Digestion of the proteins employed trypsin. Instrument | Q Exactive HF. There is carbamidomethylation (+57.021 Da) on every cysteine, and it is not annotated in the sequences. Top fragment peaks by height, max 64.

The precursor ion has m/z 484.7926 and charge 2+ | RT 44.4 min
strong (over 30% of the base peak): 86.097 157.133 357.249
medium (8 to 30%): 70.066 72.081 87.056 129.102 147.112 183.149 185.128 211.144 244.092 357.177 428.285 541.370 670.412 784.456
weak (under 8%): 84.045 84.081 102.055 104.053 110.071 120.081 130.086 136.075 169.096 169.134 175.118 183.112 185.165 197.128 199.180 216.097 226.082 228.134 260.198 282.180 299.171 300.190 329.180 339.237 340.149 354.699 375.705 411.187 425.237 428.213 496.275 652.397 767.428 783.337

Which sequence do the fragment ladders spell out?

Converting the precursor at m/z 484.7926 (2+) to neutral mass gives 967.571 Da.

Reading from the C-terminal end, the y series starts at water plus a proton (19.018):
y1 147.112: +128.094 = K
y2 260.198: +113.086 = L/I
y3 357.249: +97.051 = P
y4 428.285: +71.036 = A
y5 541.370: +113.085 = L/I
y6 670.412: +129.042 = E
y7 784.456: +114.044 = N
The gap from the last y ion to the whole peptide (MH+) is 184.12, which corresponds to a gap that may be A + L/I (this step gives no order)

Reading the b ions from the N-terminus, with a proton (1.007) as the start:
b2 185.128: +184.121 = a gap that may be A + L/I (this step gives no order)
b3 299.171: +114.043 = N
b4 428.213: +129.042 = E

The steps fix <184.121>NELAPLK, where a mass stands for residues that they leave open. Each L may be isoleucine.

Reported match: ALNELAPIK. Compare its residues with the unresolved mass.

Gap 184.121 -> AL (184.121)
The peptide's calculated mass is 967.570 Da.

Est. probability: 0.99
Fragment assignments:
a2 157.133
immonium L/I 86.097
y3 357.249
b2 185.128
y4 428.285
y7 784.456
y1 147.112
y5 541.370
NE internal 244.092
LNE internal 357.177
PI-CO internal 183.149
immonium P 70.066
immonium N 87.056
y6 670.412
PI internal 211.144
y1-H2O 129.102
y1-NH3 130.086
b4 428.213
y7-NH3 767.428
immonium K-NH3 84.081
b3 299.171
NE-CO internal 216.097
LN internal 228.134
y2 260.198
NE-H2O internal 226.082
immonium E 102.055
LAP internal 282.180
y3-H2O 339.237
b4-NH3 411.187
AP internal 169.096
y6-H2O 652.397
immonium E-H2O 84.045